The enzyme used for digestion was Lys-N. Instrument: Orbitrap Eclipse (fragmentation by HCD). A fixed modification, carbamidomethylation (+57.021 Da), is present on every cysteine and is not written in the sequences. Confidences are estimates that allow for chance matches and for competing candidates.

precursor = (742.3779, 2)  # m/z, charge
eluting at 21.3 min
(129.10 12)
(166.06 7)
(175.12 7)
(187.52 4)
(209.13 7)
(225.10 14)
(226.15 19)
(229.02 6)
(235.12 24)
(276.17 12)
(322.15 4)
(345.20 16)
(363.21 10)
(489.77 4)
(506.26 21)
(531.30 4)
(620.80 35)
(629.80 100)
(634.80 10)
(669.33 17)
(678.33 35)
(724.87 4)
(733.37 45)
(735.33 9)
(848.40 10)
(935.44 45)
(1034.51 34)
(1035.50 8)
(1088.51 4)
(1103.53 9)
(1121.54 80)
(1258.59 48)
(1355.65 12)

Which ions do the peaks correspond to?
y1 = 175.12, b2-NH3 = 209.13, HS internal = 225.10, b2 = 226.15, PH internal = 235.12, y2 = 276.17, PHS internal = 322.15, b3-H2O = 345.20, b3 = 363.21, y4 = 506.26, b5-H2O = 531.30, y11-H2O^2+ = 620.80, y11^2+ = 629.80, y12-H2O^2+ = 669.33, y12^2+ = 678.33, precursor-H2O^2+ = 733.37, y7 = 848.40, y8 = 935.44, y9 = 1034.51, y10-H2O = 1103.53, y10 = 1121.54, y11 = 1258.59, y12 = 1355.65

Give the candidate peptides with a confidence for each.
1) KPHSVSLNDTETR (confident, 99%)

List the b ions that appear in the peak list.
b2 and b3.